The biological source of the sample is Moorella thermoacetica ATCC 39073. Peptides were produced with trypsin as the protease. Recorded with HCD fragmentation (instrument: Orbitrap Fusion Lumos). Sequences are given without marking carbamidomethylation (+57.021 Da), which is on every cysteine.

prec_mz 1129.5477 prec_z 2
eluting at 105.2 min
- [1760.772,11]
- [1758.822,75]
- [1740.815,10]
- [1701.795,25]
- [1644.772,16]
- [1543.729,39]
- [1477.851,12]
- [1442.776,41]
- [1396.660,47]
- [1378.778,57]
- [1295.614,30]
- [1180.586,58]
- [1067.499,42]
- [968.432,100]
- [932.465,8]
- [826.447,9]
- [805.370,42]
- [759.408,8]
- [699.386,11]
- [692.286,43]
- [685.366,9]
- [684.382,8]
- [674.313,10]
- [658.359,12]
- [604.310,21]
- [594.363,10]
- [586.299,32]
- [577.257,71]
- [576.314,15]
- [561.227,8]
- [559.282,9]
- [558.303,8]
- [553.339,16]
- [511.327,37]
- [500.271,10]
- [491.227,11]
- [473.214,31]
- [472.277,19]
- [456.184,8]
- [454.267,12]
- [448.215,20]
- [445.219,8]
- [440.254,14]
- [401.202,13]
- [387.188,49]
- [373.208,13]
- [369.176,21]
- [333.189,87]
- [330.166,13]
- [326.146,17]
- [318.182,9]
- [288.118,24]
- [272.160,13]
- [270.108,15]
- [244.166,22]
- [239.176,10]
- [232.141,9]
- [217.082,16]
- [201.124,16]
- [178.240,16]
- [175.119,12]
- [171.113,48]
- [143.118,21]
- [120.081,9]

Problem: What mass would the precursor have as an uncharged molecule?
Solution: Mass (neutral) 2257.081 Da, computed as (m/z − 1.00728) × 2.

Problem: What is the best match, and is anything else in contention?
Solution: VATDIGGTFTDLVYLDEDTGR (confidence 99%)

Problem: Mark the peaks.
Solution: 120.081 immonium F, 143.118 a2, 171.113 b2, 175.119 y1, 217.082 internal TD, 232.141 y2, 244.166 a3, 270.108 internal ATD-H2O, 272.160 b3, 288.118 internal ATD, 330.166 internal TDI, 333.189 y3, 369.176 b4-H2O, 387.188 b4, 401.202 internal ATDI, 448.215 y4, 472.277 a5, 500.271 b5, 577.257 y5, 692.286 y6, 805.370 y7, 968.432 y8, 1067.499 y9, 1180.586 y10, 1295.614 y11, 1396.660 y12, 1543.729 y13, 1644.772 y14, 1701.795 y15, 1740.815 y16-H2O, 1758.822 y16
Likely interfering peptide: LSAGAGFIVPITGAIMTM[+15.9949]PGLPK (2+), giving 201.124 b2, 511.327 y5, 604.310 b7, 658.359 y6, 759.408 y7, 1442.776 y14